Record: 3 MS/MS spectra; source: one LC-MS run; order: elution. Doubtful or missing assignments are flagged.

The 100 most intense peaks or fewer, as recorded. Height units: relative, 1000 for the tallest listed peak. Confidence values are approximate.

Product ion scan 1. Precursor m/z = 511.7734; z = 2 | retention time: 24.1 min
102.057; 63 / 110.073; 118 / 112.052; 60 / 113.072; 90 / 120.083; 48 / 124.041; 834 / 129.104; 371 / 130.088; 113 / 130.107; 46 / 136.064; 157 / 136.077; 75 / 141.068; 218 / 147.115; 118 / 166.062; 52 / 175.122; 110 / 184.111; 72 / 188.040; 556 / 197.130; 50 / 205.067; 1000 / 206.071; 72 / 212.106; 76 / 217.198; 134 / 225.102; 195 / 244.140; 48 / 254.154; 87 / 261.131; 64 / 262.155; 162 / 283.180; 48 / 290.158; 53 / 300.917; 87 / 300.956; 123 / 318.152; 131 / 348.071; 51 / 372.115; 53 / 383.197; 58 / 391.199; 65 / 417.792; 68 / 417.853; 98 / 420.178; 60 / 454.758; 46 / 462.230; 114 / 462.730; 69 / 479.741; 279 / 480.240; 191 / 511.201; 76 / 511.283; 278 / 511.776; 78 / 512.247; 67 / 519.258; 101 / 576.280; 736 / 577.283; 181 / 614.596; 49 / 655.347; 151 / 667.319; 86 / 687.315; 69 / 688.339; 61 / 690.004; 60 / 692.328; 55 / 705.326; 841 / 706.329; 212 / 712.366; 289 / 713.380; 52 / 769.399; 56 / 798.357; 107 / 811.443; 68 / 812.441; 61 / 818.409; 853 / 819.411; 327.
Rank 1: no reliable match

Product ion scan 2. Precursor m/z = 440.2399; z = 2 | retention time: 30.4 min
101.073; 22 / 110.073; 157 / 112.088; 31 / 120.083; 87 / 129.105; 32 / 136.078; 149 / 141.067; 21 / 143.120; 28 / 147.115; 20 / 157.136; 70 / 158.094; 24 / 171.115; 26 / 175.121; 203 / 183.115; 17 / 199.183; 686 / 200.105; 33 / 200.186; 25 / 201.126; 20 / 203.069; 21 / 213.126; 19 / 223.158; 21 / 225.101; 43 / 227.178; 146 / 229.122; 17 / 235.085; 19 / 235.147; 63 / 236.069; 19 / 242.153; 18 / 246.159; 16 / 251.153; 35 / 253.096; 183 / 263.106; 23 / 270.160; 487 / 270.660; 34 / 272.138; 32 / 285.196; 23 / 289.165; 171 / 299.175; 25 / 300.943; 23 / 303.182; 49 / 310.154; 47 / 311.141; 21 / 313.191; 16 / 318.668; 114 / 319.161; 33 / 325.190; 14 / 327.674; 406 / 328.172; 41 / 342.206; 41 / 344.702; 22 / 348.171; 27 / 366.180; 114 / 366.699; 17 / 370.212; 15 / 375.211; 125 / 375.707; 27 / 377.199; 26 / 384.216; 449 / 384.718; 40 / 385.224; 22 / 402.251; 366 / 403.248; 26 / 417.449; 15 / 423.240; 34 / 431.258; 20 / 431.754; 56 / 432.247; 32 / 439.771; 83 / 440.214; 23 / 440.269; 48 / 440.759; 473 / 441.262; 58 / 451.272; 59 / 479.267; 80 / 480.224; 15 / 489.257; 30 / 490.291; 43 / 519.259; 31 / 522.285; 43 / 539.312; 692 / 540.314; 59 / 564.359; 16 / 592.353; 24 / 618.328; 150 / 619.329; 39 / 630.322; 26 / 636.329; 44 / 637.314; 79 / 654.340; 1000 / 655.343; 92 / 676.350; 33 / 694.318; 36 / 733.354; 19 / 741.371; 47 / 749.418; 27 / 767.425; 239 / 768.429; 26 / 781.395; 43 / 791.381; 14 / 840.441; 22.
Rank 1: not identified

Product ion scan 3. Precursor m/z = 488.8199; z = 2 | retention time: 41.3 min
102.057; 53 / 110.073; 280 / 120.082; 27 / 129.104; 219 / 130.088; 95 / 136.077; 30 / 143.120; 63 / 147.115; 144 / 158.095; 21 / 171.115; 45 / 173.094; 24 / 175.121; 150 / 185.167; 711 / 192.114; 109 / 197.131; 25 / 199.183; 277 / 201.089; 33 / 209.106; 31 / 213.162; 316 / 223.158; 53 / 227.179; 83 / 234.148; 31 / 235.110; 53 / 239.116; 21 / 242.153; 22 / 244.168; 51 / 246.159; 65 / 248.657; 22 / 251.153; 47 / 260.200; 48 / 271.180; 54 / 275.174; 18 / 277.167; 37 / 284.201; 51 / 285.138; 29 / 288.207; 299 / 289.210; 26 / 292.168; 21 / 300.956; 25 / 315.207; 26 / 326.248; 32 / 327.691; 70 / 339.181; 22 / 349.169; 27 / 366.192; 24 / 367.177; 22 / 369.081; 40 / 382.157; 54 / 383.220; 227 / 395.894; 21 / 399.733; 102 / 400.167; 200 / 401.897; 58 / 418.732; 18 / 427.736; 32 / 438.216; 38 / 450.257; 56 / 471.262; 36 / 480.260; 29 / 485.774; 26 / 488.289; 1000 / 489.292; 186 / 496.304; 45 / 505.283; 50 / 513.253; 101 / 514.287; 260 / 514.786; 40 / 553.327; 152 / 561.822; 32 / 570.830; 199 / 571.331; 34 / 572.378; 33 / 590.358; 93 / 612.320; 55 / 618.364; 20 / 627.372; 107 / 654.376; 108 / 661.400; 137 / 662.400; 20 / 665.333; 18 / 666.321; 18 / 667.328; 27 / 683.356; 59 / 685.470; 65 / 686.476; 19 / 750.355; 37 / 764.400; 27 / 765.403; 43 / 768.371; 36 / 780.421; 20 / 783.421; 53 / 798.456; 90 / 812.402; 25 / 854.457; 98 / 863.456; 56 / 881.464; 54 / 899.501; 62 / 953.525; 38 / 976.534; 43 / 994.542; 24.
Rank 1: YKLIALGAK - 0.45
Fragment annotation: {"147.115": "y(1)+", "275.174": "y(3)+", "572.378": "y(6)+", "685.470": "y(7)+", "292.168": "b(2)+", "129.104": "y(1)-H2O+", "130.088": "y(1)-NH3+", "136.077": "imm(Y)", "686.476": "y(7)+ M+1"}
Probably mixed in: VIIIGATHAGTATIK [z=3] - b(2)+ 213.162, y(2)+ 260.200, b(3)+ 326.248, y(6)+ 590.358, y(7)+ 661.400, y(8)+ 798.456, y(9)+ 899.501

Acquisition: Digestion enzyme: trypsin. The fragmentation method was HCD, and the measurements were made on Q Exactive HF-X.